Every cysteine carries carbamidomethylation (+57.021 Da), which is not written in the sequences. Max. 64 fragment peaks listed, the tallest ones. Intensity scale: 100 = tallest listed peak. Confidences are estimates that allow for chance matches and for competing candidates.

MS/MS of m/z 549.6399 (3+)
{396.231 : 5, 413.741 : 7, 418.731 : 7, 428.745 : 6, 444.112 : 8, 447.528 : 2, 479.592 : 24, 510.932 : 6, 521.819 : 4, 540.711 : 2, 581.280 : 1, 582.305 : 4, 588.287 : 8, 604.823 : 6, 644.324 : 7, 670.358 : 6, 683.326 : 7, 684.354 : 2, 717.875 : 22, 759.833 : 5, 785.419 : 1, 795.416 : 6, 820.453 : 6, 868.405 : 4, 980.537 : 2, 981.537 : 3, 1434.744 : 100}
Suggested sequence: VIPELN(deam)GKLTGMAFR
How sure: doubtful, 30%
Could also be: -
Matched peaks:
{396.231 : 5 "?", 413.741 : 7 "?", 418.731 : 7 "?", 428.745 : 6 "?", 444.112 : 8 "?", 447.528 : 2 "?", 479.592 : 24 "?", 510.932 : 6 "?", 521.819 : 4 "?", 540.711 : 2 "?", 581.280 : 1 "y5", 582.305 : 4 "?", 588.287 : 8 "?", 604.823 : 6 "y11(2+)", 644.324 : 7 "?", 670.358 : 6 "?", 683.326 : 7 "?", 684.354 : 2 "?", 717.875 : 22 "y13(2+)", 759.833 : 5 "?", 785.419 : 1 "?", 795.416 : 6 "y7", 820.453 : 6 "?", 868.405 : 4 "?", 980.537 : 2 "y9", 981.537 : 3 "?", 1434.744 : 100 "y13"}

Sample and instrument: Digested with trypsin. Acquisition instrument: Q Exactive.